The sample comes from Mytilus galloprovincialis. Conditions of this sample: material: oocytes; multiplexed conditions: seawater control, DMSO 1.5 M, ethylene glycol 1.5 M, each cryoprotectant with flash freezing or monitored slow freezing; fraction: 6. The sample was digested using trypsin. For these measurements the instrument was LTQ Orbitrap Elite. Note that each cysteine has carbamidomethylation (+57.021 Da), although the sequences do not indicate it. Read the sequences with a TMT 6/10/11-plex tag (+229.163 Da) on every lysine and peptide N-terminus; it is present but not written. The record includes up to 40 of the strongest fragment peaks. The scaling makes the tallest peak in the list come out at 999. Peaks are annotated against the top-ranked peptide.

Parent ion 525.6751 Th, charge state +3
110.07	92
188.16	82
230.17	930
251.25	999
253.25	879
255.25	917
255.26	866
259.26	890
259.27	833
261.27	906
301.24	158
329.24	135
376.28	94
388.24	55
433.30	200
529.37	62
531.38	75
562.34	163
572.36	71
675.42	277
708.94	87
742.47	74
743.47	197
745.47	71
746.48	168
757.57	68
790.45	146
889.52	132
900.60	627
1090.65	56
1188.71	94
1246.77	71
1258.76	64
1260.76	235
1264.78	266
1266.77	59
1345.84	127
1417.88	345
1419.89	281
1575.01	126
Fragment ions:
- 376.28: y(1)
- 433.30: y(2)
- 562.34: y(3)
- 675.42: y(4)
- 790.45: y(5)
- 889.52: y(6)
- 1246.77: y(7)
- 329.24: b(1)
- 900.60: b(4)
- 301.24: a(1)
- 757.57: a(3)
- 1575.01: parent
- 230.17: intact tag
Top candidate: VKVDIEGK - 99%
Elemental formula: C63[13C]12H130N13[15N]3O19
Monoisotopic mass: 1574.0012 Da
Intensity explained: 26%
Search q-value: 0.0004
Source protein: Calcium uniporter protein (MGAL_10B070744, A0A8B6EVC3)
Protein's organism: Mytilus galloprovincialis
Stretches of unproven order: none